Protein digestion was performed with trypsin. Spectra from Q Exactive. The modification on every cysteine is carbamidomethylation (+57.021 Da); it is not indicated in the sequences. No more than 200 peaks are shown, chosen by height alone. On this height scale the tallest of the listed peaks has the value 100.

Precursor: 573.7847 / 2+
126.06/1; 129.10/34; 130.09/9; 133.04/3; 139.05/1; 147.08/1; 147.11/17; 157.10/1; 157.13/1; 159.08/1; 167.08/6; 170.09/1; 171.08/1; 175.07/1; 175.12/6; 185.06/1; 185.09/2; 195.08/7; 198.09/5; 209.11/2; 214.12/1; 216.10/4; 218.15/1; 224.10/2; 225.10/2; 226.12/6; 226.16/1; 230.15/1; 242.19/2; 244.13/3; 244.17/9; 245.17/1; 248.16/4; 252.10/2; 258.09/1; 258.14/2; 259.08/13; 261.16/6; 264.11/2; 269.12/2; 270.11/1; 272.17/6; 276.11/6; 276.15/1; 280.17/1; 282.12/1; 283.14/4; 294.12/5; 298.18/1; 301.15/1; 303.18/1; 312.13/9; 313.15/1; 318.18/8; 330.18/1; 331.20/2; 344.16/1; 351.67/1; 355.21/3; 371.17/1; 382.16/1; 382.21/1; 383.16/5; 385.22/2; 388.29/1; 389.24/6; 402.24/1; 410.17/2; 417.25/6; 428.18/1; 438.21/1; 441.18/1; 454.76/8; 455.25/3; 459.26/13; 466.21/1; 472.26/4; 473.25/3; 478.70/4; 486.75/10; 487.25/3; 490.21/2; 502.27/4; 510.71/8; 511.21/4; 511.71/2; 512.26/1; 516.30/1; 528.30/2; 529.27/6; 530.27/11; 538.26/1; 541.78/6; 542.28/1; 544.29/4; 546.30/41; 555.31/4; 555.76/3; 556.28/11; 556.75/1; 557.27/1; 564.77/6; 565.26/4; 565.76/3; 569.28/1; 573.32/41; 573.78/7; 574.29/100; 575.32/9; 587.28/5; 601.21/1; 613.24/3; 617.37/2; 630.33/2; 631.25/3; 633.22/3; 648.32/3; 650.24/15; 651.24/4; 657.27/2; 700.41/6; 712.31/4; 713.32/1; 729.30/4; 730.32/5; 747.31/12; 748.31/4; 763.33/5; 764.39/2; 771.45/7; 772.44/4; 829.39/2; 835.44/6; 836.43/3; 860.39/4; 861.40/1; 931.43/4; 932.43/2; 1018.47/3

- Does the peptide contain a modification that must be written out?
  Yes - oxidation on M5.

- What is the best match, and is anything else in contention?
  SSHAM[Oxidation]TVVGNK (confidence 0.99)

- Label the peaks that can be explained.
  129.10 = y(1)-18, 130.09 = y(1)-17, 147.08 = a(2), 147.11 = y(1), 175.07 = b(2), 244.13 = y(2)-17, 261.16 = y(2), 294.12 = b(3)-18, 301.15 = y(3)-17, 312.13 = b(3), 318.18 = y(3), 383.16 = b(4), 417.25 = y(4), 454.76 = y(9)-64^2, 455.25 = y(9)-64^2+i, 466.21 = b(5)-64, 486.75 = y(9)^2, 487.25 = y(9)^2+i, 530.27 = y(10)^2, 541.78 = parent-64^2, 542.28 = parent-64^2+i, 573.78 = parent^2, 613.24 = b(6)-18, 617.37 = y(6), 631.25 = b(6), 700.41 = y(7)-64, 712.31 = b(7)-18, 713.32 = b(7)-18+i, 730.32 = b(7), 764.39 = y(7), 829.39 = b(8), 835.44 = y(8)